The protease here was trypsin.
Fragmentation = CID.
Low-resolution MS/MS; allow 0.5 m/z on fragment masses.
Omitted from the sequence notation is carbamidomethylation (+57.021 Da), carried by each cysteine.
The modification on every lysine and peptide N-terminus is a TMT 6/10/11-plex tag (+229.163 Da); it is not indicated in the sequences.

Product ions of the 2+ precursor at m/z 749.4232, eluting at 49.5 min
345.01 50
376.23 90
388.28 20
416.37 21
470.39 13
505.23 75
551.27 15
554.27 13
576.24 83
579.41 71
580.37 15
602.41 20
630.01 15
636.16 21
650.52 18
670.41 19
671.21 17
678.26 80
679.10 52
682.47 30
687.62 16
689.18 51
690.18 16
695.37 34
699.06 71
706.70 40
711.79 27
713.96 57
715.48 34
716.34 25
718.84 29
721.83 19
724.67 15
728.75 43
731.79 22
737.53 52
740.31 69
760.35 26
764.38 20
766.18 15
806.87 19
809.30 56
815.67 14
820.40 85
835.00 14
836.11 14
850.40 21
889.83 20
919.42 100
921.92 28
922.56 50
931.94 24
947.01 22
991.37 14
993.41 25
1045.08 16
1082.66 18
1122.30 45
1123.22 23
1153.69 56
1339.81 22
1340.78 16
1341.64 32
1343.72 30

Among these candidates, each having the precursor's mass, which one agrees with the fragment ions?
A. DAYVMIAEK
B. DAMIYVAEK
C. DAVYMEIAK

Choose A, DAYVMIAEK. b and y ions matched: 16 for A, 10 for B and 10 for C.

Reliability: 99%
Peak labels: 345.01 b1, 376.23 y1, 388.28 a2, 416.37 b2, 505.23 y2, 551.27 a3, 576.24 y3, 579.41 b3, 580.37 b3 iso1, 678.26 b4, 689.18 y4, 690.18 y4 iso1, 740.31 prec-H2O²⁺, 809.30 b5, 820.40 y5, 919.42 y6, 922.56 b6, 993.41 b7, 1082.66 y7, 1122.30 b8, 1123.22 b8 iso1, 1153.69 y8